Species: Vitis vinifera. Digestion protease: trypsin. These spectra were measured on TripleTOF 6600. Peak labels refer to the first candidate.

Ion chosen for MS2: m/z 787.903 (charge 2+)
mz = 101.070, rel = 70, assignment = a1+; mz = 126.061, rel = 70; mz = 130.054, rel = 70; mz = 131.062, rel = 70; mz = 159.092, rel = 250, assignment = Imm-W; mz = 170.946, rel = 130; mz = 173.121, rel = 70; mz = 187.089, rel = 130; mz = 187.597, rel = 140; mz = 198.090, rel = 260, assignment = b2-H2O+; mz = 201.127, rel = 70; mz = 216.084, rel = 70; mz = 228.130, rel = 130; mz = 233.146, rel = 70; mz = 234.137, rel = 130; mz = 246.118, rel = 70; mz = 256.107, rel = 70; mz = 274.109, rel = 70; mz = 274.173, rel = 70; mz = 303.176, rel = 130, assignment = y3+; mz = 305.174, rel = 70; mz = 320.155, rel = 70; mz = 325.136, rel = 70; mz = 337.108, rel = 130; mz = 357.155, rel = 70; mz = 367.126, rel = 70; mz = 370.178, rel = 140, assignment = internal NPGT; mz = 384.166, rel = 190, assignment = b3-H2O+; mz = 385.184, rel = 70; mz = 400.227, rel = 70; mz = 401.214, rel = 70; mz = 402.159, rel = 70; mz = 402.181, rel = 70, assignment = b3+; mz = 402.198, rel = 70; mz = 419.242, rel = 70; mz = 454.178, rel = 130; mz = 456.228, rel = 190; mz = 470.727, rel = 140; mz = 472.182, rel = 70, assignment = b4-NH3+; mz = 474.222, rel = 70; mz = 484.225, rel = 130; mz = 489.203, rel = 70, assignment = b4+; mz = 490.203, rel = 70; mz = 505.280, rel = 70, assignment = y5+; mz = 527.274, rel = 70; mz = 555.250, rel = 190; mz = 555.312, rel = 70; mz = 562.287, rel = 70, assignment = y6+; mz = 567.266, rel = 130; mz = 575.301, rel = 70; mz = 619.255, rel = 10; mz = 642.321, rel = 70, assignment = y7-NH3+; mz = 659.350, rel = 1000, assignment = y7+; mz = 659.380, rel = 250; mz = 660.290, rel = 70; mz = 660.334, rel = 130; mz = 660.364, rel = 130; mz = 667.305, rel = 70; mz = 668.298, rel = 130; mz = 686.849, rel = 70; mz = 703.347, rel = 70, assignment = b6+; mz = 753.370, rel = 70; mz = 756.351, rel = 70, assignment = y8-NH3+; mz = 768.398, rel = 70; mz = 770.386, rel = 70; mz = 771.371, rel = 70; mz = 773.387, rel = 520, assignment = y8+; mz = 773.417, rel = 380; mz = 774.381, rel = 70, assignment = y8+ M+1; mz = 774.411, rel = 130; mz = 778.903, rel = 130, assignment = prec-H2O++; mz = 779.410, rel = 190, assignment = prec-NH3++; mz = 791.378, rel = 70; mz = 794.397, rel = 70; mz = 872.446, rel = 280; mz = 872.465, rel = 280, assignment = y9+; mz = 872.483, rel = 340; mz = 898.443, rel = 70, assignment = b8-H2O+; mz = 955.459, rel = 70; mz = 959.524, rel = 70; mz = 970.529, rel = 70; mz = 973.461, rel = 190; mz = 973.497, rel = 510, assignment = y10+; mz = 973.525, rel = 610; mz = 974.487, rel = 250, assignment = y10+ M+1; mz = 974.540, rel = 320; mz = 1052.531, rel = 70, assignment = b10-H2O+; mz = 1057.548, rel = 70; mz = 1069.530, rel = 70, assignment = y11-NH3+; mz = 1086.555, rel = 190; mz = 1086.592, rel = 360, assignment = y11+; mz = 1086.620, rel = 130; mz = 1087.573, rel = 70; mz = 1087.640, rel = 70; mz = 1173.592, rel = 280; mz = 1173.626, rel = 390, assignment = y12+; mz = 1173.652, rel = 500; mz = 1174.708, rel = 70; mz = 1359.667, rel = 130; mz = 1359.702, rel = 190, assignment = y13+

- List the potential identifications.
  QSWSLTVNPGTTGAR
Confidence: secure

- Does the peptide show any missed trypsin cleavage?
  No, none.

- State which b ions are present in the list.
  b3, b4 and b6.